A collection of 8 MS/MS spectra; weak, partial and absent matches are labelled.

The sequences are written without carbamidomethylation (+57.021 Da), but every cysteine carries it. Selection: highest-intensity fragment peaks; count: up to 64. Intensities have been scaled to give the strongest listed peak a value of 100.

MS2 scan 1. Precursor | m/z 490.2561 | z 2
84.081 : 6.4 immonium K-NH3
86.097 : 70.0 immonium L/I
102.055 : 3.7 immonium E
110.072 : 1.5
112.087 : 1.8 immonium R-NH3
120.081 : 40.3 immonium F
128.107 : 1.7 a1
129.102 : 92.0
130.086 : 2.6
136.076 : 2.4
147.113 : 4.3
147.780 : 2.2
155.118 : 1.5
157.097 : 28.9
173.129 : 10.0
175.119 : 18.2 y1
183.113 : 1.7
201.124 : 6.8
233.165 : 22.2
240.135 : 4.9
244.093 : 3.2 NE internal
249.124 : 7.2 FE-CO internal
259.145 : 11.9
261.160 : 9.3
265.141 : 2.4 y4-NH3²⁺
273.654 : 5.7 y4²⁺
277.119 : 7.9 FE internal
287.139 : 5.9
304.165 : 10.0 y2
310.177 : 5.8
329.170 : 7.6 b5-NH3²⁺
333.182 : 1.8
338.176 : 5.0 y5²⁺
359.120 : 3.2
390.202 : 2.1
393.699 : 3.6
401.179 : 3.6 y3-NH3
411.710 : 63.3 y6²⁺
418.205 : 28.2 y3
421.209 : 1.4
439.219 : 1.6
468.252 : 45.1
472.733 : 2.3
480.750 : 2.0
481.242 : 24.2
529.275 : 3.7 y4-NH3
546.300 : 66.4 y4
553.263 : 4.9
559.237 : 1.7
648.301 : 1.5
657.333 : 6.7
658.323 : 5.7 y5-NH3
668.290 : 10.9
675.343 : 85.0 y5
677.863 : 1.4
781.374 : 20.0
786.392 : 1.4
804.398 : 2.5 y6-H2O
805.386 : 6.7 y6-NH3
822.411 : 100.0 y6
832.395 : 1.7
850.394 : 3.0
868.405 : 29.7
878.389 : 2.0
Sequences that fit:
  (ac)-IFEKNER at M+2 (90%)

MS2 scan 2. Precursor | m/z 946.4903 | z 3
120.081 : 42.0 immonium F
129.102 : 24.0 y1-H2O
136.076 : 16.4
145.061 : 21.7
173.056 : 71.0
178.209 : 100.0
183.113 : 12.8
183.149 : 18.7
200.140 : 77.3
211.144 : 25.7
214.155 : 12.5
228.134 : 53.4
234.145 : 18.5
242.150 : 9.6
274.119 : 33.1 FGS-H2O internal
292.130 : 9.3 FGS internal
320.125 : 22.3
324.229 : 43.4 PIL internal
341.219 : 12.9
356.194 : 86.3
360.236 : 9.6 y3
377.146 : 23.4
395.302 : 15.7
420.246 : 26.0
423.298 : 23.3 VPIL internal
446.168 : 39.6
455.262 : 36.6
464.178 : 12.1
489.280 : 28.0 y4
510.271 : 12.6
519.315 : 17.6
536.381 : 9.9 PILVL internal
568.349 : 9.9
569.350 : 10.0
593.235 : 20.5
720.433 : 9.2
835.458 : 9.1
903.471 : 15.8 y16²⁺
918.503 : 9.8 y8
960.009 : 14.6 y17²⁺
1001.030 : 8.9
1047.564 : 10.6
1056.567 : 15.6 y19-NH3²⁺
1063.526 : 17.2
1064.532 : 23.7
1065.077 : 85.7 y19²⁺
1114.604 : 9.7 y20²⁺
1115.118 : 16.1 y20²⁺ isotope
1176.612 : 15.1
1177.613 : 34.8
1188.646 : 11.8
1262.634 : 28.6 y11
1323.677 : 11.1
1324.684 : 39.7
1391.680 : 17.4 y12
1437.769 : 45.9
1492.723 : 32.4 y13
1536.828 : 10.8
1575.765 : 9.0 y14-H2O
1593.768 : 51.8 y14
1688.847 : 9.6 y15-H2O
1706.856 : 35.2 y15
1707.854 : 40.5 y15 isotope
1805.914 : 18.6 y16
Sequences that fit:
  (ac)-EFGSFVPILVLTTESEQSKVDEGRK (99%)

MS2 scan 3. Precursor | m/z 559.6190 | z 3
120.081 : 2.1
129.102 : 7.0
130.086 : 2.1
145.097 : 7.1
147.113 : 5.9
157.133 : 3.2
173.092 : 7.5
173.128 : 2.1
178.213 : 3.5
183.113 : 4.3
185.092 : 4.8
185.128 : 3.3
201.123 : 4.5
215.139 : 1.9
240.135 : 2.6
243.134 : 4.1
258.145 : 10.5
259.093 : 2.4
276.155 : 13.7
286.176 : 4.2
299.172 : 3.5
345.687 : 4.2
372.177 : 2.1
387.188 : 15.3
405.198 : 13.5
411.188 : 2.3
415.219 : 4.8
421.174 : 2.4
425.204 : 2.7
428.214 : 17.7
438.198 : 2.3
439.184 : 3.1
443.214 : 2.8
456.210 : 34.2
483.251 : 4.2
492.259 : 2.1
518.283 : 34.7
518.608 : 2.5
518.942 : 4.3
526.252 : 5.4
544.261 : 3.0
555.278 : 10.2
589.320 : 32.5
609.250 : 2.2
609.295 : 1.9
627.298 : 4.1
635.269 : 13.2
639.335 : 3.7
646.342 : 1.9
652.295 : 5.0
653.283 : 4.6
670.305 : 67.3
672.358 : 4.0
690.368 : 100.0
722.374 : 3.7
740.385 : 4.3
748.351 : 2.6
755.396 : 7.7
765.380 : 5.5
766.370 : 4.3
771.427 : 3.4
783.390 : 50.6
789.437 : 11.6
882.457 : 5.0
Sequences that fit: no peptide assigned

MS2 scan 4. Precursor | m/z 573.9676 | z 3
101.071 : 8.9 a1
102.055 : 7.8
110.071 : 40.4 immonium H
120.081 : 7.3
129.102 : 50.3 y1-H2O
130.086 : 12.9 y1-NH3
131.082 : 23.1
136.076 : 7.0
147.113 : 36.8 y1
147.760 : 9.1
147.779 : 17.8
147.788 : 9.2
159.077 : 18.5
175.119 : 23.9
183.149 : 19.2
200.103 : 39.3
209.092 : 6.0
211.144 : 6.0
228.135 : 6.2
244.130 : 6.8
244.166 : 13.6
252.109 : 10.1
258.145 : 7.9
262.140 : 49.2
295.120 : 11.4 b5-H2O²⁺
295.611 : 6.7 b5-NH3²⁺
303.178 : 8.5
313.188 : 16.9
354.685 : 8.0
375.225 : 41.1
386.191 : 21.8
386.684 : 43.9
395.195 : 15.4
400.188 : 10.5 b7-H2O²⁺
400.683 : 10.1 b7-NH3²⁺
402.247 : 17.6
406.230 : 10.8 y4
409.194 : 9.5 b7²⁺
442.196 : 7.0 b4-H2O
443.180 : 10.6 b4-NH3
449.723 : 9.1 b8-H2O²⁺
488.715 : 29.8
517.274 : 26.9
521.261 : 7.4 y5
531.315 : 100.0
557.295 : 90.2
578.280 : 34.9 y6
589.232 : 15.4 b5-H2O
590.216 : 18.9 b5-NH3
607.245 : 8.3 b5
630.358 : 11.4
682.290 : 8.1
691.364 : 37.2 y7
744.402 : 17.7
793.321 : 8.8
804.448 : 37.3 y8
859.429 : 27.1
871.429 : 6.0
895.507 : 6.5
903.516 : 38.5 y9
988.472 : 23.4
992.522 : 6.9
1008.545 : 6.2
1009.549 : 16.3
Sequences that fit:
  QHGHM(ox)PIVLIGDSTAK (99%)

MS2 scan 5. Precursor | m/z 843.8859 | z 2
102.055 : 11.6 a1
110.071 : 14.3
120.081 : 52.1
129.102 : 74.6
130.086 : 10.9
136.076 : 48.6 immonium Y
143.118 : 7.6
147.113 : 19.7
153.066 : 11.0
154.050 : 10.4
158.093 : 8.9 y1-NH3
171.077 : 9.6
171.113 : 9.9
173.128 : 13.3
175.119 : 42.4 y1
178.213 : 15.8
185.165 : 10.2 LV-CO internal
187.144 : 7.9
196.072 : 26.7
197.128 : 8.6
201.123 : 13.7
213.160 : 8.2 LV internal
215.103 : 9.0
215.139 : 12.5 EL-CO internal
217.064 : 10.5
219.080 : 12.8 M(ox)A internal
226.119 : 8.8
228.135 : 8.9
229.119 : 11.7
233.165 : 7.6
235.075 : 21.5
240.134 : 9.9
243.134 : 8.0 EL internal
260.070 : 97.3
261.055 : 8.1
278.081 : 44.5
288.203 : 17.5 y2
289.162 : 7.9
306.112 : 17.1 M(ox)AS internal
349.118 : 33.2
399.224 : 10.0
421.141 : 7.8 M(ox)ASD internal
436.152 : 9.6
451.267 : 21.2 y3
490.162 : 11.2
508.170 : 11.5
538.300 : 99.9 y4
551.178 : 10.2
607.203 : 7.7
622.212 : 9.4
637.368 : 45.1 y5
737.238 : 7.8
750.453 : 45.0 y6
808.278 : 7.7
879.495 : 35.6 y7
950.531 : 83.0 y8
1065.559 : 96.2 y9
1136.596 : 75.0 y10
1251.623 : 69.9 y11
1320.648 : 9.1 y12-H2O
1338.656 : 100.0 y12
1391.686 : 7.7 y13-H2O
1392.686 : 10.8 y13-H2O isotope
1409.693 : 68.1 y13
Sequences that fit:
  (ac)-SM(ox)ASDADAELVSYIR at M+1 (90%)

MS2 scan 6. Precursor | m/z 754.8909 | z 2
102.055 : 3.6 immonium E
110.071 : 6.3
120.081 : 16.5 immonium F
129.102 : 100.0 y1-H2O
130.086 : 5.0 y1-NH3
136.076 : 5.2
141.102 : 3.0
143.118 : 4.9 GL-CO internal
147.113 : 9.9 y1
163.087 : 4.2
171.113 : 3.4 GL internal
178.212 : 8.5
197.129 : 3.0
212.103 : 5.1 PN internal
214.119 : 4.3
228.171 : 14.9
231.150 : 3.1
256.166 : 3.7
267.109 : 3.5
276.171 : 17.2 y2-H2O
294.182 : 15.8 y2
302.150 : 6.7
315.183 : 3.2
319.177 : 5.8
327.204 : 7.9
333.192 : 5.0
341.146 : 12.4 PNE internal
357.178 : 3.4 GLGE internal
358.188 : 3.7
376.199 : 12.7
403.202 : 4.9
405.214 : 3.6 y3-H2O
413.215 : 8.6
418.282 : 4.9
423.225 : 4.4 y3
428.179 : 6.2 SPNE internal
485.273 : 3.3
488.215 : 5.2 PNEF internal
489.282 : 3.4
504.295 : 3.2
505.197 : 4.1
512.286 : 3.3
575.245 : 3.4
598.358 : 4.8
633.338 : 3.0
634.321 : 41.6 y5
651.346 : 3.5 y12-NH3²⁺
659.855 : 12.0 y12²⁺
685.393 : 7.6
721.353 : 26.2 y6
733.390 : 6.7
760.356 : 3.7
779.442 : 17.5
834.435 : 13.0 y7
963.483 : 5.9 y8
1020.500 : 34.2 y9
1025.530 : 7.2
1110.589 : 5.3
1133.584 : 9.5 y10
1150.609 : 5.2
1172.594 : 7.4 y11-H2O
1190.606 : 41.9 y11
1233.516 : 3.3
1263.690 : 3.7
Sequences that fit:
  (ac)-FKGLGEISPNEFK at M+1 (90%)

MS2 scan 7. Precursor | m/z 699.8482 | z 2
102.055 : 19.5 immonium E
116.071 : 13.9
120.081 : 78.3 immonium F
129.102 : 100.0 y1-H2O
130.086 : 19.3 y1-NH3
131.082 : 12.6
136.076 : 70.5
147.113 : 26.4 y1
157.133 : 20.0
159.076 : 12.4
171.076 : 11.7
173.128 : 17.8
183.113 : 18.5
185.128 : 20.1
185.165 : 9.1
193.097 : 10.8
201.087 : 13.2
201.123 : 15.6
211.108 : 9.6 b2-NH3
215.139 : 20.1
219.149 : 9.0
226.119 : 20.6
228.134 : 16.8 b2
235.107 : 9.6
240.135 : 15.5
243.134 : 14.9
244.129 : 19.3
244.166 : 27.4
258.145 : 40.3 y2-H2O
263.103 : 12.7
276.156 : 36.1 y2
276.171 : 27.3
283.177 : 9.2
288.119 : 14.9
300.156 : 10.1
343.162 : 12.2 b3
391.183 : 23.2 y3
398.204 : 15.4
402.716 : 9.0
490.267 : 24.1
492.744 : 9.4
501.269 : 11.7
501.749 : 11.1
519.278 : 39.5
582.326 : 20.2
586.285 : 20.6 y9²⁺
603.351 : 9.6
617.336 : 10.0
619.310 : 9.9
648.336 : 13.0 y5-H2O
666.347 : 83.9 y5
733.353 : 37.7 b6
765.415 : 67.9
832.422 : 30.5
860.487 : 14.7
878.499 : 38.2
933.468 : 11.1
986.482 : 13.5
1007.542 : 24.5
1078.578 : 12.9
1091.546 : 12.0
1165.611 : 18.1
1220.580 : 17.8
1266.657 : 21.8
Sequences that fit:
  INN(deam)KFN(deam)KFN(deam)EK (95%)

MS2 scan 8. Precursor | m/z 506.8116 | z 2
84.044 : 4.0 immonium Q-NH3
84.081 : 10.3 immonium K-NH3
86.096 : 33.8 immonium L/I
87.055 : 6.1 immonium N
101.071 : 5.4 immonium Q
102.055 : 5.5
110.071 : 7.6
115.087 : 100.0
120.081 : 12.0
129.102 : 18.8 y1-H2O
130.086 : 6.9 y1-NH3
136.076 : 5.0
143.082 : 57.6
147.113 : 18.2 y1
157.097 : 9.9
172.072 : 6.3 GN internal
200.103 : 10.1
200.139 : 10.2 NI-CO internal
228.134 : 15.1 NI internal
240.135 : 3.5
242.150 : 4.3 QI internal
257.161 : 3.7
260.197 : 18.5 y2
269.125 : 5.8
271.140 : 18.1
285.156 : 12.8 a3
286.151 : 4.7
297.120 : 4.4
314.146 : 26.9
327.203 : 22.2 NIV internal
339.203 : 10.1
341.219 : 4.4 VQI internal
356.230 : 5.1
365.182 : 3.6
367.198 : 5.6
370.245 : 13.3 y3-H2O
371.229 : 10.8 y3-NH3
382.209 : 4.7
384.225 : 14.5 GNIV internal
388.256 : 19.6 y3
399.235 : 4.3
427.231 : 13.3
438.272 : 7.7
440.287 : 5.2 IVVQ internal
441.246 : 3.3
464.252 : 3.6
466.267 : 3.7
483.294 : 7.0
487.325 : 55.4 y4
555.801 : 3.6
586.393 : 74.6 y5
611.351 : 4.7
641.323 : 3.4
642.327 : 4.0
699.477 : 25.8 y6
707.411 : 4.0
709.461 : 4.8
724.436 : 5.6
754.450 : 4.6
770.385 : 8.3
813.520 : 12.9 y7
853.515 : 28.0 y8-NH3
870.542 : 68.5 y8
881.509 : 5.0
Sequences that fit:
  (ac)-VGNIVVQIK at M+1 (90%)

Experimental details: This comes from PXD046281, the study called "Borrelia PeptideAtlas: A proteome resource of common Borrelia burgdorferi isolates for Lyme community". Species of origin: Borreliella burgdorferi. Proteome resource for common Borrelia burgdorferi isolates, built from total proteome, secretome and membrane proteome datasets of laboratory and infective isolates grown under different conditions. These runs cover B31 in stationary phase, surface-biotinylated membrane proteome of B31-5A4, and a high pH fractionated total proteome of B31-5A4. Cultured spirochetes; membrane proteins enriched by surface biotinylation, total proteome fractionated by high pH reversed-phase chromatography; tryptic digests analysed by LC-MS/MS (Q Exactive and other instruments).